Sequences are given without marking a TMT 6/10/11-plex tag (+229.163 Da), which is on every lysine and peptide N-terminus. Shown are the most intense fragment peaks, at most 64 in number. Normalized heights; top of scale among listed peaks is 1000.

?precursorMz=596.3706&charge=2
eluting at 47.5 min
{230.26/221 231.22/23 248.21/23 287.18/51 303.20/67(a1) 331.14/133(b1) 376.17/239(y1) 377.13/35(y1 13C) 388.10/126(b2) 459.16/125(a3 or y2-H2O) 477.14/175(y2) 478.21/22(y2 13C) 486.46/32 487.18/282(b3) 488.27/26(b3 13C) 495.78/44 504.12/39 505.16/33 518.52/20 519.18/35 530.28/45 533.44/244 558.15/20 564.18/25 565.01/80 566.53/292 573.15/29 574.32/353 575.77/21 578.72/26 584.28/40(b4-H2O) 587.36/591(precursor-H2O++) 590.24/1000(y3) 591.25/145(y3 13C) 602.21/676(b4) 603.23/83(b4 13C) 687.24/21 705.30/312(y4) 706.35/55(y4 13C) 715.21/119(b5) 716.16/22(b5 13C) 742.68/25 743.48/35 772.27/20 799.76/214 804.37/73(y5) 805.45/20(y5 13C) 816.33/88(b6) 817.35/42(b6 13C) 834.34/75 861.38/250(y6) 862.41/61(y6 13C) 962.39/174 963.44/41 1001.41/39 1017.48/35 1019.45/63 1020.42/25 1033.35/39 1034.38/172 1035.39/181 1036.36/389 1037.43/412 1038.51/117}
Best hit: TGVDLTK, confident
Modifications: only the fixed ones
Molecular formula: C47[13C]8H96N10[15N]2O16
Theoretical neutral mass: 1190.7276 Da
Mass error: -0.8 ppm
Bond coverage: 6 of 6
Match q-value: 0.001
Precursor neutral mass: 1190.727 Da
Cleavage: one end was not made by the enzyme
Order not fixed by the main ion series: none

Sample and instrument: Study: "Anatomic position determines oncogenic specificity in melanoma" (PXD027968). This one is from Homo sapiens. Conditions of this sample: strain: WM3918; material: melanoma cells; genotype: CRKL overexpression; extract: anti-V5 immunoprecipitation; multiplexed groups: V5-tagged CRKL bait (6 replicates) and untagged CRKL control (5 replicates). The enzyme used for digestion was trypsin. The instrument was Orbitrap Fusion Lumos, and the fragmentation method was CID. Expect fragment mass errors of up to 0.5 m/z.